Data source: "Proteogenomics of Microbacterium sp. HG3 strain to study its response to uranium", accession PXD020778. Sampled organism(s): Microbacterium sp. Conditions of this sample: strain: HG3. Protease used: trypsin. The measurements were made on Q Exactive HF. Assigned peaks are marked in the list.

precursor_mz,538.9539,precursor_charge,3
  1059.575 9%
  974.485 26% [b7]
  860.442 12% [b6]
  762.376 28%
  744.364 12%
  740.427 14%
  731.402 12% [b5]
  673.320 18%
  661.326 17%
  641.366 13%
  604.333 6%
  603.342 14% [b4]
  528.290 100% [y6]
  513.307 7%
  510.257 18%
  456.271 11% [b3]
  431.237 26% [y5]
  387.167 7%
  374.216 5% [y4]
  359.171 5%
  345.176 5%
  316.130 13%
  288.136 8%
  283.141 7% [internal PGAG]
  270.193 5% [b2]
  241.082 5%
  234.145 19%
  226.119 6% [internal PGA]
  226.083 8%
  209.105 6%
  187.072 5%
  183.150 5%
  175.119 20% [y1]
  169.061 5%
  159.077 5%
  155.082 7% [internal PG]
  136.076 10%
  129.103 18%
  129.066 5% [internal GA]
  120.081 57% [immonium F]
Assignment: RIWFQENLPGAGAR
Posterior probability: 99%
Lower-ranked matches: n/a
Formula: C73H111N23O19
Mass error: -1.7 ppm
Matched intensity: 54%
Cleavages seen: 10 of 13
Observed mass: 1613.840 Da
Probable co-eluting peptide: KGDLVQVITGATQER (3+, m/z 538.97): 513.31 b5 | 641.37 b6 | 661.33 y6 | 740.43 b7 | 762.38 y7